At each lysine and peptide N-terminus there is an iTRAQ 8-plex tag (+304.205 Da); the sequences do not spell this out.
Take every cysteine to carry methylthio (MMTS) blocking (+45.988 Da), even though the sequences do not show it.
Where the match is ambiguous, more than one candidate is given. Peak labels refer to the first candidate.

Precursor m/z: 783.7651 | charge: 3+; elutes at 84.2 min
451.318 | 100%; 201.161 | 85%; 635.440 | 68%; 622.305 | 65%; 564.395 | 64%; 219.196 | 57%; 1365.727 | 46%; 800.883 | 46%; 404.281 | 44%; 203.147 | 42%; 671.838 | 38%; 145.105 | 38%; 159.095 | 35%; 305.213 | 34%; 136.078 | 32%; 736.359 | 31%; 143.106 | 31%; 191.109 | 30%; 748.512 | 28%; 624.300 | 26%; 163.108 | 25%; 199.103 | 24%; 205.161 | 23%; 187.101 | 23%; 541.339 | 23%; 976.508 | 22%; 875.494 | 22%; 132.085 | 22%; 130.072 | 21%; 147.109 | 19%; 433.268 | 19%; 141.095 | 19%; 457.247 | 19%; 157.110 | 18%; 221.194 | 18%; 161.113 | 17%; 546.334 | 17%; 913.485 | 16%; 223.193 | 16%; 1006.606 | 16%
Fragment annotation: y1 +K = 451.318 | y3 +AI = 635.440 | y6 +EEI = 1006.606 | b1 +V = 404.281 | b2 +H = 541.339 | b5 +GWE = 913.485 | b5^2 = 457.247 | b8^2 +TDN = 622.305 | b9^2 +V = 671.838 | b10^2 +E = 736.359 | b11^2 +E = 800.883 | whole tag = 305.213
Best hit: VHGWETDNVEEIAIK selected as M+1 0.90
Chemical formula: C91[13C]14H166N26[15N]2O32
Explained intensity: 37%
Observed mass: 2348.273 Da (M+1 peak)
Residues whose order the peaks leave open: G3-E5, T6-N8, A13-I14

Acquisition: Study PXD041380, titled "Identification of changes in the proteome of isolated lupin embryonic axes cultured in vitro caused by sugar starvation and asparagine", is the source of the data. The study covers Lupinus albus and Lupinus mutabilis. The study asks how sugar starvation and asparagine feeding change the proteome of lupin embryonic axes, with a focus on lipid breakdown, peroxisomes and autophagy. Embryonic axes of white lupin and Andean lupin were isolated from imbibed seeds and cultured for 96 h in the dark on Heller medium with or without 60 mM sucrose, each with or without 35 mM asparagine. Proteins were compared by multiplexed iTRAQ labelling in three independent experiments. Sample conditions: material: embryonic axes; time: 96 h in vitro culture; medium: Heller medium. The proteins were cleaved with trypsin. Instrument used: Q Exactive.